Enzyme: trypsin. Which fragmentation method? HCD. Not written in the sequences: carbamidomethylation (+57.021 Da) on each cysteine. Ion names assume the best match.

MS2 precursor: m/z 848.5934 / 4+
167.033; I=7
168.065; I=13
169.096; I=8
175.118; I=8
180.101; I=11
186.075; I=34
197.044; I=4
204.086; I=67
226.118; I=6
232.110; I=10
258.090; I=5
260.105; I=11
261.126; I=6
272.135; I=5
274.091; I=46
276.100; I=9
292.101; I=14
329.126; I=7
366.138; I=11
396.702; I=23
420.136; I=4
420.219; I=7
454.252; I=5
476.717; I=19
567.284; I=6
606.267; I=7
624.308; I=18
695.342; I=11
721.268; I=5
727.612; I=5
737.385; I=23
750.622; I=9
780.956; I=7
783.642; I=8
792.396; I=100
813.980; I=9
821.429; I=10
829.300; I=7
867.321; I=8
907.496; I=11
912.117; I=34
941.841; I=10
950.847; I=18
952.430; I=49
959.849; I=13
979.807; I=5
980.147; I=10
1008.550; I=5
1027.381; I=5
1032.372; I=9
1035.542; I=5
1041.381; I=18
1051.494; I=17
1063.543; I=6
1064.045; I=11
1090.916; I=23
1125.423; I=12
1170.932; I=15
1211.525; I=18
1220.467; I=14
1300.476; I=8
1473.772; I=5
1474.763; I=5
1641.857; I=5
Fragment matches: internal PA at 169.096, y1 at 175.118, internal PAG at 226.118, internal VC-CO at 232.110, internal CP at 258.090, internal VC at 260.105, b2 at 272.135, internal CPA at 329.126, y8^2 at 396.702, internal CVC at 420.136, y4 at 420.219, y9^2 at 476.717, y5 at 567.284, y11^2 at 606.267, y6 at 624.308, y7 at 695.342, b12^2 at 721.268, b19^3 at 727.612, b20^3 at 780.956, y8 at 792.396, b21^3 at 813.980, b14^2 at 829.300, b22^3 at 867.321, b17-H2O^2 at 950.847, y9 at 952.430, b17^2 at 959.849, b18-H2O^2 at 1032.372, b18^2 at 1041.381, y10 at 1051.494, b19^2 at 1090.916, b20^2 at 1170.932, y11 at 1211.525, b21^2 at 1220.467, b22^2 at 1300.476
Peptide candidates:
#1 DRP[Oxidation]CQNGGQCHDSESSSYVCVCPAGFTGSR [35%]
Observed mass: 3390.344 Da